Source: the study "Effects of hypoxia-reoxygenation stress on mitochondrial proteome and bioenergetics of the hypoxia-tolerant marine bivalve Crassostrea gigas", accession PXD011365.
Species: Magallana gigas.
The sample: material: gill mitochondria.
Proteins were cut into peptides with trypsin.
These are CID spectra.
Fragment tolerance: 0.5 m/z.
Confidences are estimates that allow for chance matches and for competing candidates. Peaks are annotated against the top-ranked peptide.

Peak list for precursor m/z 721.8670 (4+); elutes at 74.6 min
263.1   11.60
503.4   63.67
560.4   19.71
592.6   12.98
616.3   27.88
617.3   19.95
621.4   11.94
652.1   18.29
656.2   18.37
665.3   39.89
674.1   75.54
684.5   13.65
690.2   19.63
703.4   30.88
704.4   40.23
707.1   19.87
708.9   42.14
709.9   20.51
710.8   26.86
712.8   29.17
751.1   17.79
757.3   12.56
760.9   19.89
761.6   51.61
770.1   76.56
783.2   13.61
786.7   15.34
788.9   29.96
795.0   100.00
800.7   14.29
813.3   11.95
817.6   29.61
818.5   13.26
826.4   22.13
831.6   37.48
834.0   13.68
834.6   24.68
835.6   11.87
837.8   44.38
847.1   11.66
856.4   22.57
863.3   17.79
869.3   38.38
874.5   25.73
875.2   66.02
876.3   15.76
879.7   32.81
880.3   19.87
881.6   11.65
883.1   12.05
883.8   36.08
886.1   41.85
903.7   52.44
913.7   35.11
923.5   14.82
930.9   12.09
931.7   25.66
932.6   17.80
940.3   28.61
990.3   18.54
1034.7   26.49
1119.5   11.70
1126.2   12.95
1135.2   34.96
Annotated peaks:
  263.1 b2
  503.4 y4
  616.3 y5
  674.1 b12++
  770.1 y13++
  817.6 y7
  818.5 y7 isotope
  826.4 y14++
  883.8 y15++
  903.7 b16++
  940.3 y16++
  1034.7 b18++
  1119.5 b10
  1126.2 b20-H2O++
  1135.2 b20++
Peptide candidates:
* VYLQSGNLMLNITDKDFDSNLENLK [0.90]
Modifications: none
Molecular formula: C126H202N32O43S
Theoretical neutral mass: 2883.4324 Da
Share of listed intensity explained: 30%
Backbone bonds with an ion: 9 of 24
Protein: Prohibitin (A0A8W8K2D6)
Residues: 41-65
Organism: Magallana gigas